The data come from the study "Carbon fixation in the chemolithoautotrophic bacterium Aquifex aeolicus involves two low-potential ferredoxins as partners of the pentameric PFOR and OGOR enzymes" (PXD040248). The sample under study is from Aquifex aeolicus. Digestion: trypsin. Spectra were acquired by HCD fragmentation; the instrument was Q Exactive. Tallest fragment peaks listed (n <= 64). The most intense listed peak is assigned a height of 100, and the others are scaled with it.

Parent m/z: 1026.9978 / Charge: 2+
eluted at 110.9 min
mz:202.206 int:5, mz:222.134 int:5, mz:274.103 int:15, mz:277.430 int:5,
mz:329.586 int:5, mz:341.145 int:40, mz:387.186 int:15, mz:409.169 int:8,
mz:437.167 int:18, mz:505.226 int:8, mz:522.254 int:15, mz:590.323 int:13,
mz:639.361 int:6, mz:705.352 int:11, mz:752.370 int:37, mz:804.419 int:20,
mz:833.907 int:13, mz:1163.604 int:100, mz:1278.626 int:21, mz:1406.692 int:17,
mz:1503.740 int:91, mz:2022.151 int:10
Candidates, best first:
  ISADYPGADPYVVDTNVTR, 0.90
PTMs: none
Molecular formula: C90H137N23O32
Theoretical neutral mass: 2051.9800 Da
Share of listed intensity explained: 86%
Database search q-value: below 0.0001
Protein: Cation efflux (AcrB/AcrD/AcrF family) (acrD4, O66977)
Location: 45-63
Species: Aquifex aeolicus
Residues the ladder does not order: I1-D4, G7-A8, P10-V12, T15-R19
Explained peaks: SAD internal 274.103, PGAD internal 341.145, b4 387.186, SADY internal 437.167, y5 590.323, y6 705.352, y14²⁺ 752.370, y7 804.419, y15²⁺ 833.907, y10 1163.604, y11 1278.626, y13 1406.692, y14 1503.740